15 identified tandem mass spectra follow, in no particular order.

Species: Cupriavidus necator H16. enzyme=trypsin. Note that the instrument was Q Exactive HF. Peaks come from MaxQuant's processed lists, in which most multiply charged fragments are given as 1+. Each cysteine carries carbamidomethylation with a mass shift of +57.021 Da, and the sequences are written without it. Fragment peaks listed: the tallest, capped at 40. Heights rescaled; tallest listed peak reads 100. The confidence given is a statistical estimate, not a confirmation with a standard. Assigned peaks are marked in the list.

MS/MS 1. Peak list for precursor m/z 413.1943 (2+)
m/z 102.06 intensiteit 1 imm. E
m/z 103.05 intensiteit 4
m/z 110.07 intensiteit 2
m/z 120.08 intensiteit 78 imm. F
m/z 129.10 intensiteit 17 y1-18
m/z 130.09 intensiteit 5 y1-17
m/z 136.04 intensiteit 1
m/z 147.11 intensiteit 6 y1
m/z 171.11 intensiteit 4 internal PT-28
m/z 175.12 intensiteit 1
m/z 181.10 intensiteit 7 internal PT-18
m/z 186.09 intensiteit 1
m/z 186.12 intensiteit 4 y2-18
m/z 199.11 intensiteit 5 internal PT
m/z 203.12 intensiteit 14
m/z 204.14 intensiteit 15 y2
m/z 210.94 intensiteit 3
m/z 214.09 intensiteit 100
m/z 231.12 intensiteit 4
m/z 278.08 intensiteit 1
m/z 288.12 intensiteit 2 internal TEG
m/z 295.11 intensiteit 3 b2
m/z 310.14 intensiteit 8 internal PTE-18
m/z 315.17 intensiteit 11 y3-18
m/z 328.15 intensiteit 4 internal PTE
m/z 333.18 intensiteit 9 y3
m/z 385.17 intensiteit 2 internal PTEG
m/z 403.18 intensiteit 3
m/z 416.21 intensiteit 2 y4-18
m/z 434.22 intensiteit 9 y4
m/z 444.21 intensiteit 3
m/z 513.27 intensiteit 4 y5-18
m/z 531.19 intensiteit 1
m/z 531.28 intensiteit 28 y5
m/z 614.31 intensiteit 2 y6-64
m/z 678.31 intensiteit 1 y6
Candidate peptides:
1. FM(ox)PTEGK - 99%
Order not fixed by the main ion series: none

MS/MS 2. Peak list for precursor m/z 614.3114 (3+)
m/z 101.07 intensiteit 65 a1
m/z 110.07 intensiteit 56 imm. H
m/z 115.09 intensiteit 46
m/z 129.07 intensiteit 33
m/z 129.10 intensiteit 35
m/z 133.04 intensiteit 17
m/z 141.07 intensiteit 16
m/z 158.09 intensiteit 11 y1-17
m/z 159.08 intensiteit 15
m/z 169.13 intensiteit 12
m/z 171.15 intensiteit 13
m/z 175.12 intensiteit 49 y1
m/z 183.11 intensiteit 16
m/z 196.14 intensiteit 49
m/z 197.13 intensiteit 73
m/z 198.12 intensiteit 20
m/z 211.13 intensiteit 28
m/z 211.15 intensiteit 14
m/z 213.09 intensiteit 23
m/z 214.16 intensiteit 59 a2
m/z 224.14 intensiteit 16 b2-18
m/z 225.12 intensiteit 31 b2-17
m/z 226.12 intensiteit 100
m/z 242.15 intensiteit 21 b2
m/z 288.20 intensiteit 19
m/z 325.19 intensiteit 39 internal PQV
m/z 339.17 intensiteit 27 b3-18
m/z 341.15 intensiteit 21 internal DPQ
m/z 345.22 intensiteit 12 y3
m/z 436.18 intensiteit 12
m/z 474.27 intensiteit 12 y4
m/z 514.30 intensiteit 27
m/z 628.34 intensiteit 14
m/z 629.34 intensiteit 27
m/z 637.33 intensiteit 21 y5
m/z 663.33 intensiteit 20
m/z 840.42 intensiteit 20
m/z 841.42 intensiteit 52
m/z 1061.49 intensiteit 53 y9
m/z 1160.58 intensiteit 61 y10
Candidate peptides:
1. QLDPQVVGTEHYEVAR - 90%
Order not fixed by the main ion series: Q1-L2, D3-V6, G8-H11, V14-A15

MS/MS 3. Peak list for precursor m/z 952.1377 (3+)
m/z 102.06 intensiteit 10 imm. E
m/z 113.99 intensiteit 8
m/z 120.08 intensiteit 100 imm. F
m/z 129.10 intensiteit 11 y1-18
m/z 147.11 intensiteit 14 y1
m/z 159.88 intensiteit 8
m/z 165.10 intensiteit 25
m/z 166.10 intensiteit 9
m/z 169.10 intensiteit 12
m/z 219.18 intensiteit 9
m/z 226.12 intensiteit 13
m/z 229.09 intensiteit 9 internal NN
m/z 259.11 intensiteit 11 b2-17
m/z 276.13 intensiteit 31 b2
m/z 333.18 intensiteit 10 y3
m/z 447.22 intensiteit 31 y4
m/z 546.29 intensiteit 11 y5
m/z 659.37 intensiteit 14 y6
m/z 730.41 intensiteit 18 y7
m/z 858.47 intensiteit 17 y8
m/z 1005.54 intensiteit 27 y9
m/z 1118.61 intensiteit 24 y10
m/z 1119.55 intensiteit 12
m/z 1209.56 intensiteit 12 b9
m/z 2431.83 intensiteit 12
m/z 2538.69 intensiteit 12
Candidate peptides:
1. FQEQERYDINNEGLLFQALVNGEK - 90%
Order not fixed by the main ion series: F1-Q2, E3-I9, N10-L14, G22-E23

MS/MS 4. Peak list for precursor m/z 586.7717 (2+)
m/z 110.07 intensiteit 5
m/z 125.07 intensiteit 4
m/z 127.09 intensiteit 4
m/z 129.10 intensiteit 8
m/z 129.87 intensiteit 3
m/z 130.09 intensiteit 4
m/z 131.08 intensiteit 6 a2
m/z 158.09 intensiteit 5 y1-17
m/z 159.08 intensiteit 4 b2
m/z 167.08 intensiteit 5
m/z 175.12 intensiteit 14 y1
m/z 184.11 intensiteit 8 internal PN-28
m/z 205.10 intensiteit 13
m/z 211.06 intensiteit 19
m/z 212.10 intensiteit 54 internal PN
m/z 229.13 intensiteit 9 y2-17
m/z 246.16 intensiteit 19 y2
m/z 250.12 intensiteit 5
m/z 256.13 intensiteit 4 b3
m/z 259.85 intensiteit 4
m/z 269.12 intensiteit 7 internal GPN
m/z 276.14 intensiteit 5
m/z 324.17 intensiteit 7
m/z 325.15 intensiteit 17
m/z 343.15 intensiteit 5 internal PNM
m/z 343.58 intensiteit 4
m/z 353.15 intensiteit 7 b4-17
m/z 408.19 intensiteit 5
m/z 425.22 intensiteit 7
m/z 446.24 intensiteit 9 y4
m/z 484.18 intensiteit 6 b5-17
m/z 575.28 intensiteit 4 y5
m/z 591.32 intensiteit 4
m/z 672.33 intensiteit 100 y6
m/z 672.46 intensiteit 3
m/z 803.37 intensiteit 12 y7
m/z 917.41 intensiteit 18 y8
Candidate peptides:
1. TGPNMPEAEAR - 99%
Order not fixed by the main ion series: T1-G2, A8-E9

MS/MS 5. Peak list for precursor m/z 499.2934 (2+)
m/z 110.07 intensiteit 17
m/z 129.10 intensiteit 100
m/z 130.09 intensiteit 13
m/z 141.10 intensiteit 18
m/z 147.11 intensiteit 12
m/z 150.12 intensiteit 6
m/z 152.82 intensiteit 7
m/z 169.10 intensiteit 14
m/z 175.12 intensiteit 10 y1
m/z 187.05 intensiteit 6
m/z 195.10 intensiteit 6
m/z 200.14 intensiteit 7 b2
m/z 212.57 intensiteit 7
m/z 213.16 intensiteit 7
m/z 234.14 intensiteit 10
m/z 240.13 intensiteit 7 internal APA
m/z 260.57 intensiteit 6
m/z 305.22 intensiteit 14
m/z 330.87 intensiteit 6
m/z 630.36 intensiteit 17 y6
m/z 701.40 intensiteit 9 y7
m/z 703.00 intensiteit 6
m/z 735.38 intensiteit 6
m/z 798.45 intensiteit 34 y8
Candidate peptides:
1. KAPAAEIAAR - 90%
Order not fixed by the main ion series: K1-A2, A5-A9

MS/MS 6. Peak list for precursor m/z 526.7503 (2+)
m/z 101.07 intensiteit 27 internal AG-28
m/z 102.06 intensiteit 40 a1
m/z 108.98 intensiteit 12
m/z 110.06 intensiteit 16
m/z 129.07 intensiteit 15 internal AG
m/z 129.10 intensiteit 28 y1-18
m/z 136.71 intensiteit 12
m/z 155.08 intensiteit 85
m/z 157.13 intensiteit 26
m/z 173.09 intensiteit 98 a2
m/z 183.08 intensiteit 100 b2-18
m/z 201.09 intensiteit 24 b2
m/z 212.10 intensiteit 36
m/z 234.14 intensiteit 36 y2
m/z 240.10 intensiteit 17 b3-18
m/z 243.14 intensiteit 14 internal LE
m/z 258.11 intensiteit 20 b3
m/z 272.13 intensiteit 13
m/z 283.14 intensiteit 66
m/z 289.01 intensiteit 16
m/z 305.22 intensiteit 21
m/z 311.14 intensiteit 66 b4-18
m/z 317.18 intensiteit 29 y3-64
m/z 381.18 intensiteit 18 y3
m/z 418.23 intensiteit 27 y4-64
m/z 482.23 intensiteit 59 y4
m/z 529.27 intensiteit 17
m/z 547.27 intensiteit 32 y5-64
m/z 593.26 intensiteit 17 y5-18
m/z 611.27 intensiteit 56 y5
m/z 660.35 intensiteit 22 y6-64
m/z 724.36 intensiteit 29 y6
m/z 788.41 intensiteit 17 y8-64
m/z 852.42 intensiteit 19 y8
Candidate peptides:
1. EAGALETM(ox)SK - 99%
Order not fixed by the main ion series: E1-A2, S9-K10

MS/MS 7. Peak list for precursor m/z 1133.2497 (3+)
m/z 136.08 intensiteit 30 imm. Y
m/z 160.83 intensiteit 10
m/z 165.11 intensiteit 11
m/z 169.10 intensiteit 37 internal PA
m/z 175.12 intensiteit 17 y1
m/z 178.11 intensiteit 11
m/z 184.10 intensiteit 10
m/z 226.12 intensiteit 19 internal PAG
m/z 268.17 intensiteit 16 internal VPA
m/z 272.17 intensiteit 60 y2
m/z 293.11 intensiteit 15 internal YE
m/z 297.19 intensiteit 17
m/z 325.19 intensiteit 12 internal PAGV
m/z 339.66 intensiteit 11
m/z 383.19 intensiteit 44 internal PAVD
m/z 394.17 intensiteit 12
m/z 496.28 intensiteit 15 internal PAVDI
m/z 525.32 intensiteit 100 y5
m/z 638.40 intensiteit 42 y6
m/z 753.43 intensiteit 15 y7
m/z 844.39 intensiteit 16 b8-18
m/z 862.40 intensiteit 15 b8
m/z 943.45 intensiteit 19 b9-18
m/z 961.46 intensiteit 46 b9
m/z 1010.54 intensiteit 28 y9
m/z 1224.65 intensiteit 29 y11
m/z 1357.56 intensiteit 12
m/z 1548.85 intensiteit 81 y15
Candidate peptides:
1. AETQAM(ox)TLVPAVDIYETPAGVTLWADLPGVPR - 90%
Order not fixed by the main ion series: A1-L8, P10-T17, P18-V21, T22-L23, W24-A25, P28-V30

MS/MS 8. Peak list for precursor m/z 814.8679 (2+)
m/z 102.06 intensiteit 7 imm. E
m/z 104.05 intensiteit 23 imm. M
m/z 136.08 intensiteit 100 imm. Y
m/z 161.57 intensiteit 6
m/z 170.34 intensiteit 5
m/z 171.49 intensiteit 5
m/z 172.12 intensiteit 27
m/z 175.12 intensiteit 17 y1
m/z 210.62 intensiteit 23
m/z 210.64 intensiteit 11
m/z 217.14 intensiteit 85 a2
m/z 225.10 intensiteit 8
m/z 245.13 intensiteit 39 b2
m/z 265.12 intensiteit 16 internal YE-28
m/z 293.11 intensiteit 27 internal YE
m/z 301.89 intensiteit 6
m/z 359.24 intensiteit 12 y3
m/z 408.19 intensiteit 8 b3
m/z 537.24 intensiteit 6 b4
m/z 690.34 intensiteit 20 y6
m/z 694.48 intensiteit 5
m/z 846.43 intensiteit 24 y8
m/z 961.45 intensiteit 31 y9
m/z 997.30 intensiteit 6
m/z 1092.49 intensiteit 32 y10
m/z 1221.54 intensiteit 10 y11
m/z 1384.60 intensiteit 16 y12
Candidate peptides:
1. MLYEMDGVSEDLAR - 99%
Order not fixed by the main ion series: M1-L2, G7-V8, S9-D11, L12-A13

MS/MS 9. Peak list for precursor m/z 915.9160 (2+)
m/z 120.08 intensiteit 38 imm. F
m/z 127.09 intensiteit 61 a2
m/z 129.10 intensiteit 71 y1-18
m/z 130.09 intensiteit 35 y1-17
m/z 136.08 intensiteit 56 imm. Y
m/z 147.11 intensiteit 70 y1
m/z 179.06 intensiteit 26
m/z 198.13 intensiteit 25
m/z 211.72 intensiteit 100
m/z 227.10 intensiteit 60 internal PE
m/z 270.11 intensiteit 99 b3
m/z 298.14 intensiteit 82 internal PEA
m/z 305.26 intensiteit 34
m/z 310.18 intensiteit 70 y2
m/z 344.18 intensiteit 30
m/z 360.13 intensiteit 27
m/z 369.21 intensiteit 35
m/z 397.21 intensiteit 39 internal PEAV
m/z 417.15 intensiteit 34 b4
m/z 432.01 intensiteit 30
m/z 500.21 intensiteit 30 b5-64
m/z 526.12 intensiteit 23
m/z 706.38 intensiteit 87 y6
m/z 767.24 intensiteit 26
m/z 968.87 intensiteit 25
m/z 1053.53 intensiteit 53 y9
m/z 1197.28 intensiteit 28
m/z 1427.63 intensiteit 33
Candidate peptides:
1. GPDM(ox)FDVEAFPEAVYK - 90%
Order not fixed by the main ion series: G1-D3, F5-V7, E8-F10, P11-V14

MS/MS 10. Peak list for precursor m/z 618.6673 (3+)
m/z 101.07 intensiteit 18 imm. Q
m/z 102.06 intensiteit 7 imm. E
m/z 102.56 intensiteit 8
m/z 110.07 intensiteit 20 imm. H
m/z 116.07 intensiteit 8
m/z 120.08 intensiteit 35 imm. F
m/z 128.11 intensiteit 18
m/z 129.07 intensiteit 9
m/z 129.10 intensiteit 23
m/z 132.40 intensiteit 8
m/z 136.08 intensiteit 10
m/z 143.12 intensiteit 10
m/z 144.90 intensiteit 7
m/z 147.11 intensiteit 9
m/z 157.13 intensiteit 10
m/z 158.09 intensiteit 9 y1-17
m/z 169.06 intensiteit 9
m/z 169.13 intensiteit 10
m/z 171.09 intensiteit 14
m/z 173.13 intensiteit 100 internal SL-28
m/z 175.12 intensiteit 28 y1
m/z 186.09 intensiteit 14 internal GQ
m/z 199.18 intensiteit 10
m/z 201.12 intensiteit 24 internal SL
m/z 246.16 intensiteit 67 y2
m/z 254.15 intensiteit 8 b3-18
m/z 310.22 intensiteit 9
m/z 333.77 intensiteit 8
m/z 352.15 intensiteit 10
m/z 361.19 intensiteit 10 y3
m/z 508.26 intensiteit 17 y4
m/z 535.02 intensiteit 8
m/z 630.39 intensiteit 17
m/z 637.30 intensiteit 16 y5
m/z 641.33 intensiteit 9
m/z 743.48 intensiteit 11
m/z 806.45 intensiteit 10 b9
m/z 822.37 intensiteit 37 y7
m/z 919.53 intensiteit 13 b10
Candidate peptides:
1. ASLIGHGLGLLGQEFDAR - 90%
Order not fixed by the main ion series: A1-G9, G12-Q13

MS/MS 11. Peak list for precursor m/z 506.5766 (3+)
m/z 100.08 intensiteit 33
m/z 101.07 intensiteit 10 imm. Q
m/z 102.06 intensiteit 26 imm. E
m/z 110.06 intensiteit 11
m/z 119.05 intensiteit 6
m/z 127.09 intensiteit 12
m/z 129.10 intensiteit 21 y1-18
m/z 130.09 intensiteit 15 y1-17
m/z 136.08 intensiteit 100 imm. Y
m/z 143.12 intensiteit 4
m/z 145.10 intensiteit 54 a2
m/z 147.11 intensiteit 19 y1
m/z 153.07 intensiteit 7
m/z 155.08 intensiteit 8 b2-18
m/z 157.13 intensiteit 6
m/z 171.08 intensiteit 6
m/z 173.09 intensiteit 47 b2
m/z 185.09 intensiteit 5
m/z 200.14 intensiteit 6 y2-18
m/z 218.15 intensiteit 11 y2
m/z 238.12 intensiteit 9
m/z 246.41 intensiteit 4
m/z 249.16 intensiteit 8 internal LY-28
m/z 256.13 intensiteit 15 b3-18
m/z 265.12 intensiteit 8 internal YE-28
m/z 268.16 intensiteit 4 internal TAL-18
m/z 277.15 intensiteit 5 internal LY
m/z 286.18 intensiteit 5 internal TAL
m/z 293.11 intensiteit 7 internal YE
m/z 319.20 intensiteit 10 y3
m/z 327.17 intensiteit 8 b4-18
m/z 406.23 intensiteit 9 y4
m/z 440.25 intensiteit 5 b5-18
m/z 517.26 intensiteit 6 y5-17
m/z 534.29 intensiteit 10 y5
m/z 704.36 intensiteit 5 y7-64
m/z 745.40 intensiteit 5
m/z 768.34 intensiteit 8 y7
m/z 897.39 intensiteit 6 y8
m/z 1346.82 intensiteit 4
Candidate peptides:
1. ATTALYESM(ox)QSTAK - 99%
Order not fixed by the main ion series: A1-T2, T3-Y6, S8-M9

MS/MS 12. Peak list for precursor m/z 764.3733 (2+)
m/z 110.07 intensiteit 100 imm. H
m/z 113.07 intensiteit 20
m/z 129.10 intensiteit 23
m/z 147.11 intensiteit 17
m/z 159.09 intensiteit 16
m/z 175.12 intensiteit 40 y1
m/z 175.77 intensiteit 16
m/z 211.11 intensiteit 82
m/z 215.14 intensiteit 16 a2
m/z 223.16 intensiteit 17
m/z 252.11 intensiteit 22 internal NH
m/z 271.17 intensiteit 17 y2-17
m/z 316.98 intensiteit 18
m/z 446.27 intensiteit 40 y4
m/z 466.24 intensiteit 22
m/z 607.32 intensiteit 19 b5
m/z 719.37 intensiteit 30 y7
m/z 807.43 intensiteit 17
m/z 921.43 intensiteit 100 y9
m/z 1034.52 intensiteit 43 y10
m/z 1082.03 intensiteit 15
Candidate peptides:
1. ELNHLSDSADSAIR - 90%
Order not fixed by the main ion series: E1-H4, S6-D7, S8-D10, S11-I13

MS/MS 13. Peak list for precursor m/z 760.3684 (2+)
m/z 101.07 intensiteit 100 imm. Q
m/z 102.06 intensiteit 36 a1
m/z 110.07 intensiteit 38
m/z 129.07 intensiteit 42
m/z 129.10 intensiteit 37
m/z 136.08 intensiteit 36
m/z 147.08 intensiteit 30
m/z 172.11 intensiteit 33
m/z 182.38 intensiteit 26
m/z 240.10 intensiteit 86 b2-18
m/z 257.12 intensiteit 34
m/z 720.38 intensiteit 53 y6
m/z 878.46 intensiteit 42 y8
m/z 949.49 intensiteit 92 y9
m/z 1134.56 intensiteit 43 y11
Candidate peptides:
1. EQQGQASAPRPFGF - 90%
Order not fixed by the main ion series: E1-Q3, G4-Q5, S7-A8, P9-F14

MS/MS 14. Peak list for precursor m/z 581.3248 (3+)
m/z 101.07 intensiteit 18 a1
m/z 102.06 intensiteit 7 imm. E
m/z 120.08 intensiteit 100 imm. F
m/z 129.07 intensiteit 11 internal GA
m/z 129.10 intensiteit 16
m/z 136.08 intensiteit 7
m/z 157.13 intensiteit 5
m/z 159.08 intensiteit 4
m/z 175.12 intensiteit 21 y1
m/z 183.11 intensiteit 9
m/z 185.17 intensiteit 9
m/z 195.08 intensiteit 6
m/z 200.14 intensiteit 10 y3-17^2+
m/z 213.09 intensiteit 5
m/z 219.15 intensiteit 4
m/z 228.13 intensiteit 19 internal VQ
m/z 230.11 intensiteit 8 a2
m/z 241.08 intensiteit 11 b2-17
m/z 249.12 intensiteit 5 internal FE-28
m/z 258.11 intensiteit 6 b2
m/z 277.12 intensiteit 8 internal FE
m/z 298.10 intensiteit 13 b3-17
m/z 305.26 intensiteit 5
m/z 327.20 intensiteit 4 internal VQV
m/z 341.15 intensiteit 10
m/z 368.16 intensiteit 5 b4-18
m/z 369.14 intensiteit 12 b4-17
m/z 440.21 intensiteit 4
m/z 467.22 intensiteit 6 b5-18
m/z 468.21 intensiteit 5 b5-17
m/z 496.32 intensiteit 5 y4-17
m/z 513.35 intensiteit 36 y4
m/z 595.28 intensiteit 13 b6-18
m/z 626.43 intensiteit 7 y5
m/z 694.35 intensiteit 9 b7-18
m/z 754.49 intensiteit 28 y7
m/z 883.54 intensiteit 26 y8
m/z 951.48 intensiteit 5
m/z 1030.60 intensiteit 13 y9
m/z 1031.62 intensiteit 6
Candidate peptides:
1. QEGAVQVFEGALPIKR - 90%
Order not fixed by the main ion series: Q1-E2, G3-V7, G10-A11, P13-K15

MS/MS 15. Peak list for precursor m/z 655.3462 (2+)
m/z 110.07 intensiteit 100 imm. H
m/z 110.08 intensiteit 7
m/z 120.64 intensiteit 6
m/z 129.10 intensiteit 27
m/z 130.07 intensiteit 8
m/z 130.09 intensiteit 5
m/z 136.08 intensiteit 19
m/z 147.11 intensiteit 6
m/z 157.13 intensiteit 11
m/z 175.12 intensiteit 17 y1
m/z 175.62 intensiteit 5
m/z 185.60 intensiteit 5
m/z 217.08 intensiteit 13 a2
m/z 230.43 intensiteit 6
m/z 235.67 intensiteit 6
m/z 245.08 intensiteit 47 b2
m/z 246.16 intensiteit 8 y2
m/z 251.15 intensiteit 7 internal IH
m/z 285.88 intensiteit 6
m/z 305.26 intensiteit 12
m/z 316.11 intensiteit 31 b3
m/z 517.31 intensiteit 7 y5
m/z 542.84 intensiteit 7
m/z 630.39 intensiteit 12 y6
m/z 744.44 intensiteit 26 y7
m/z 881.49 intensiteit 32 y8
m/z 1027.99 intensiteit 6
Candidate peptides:
1. DEAIHNLGTIAR - 99%
Order not fixed by the main ion series: D1-E2, G8-I10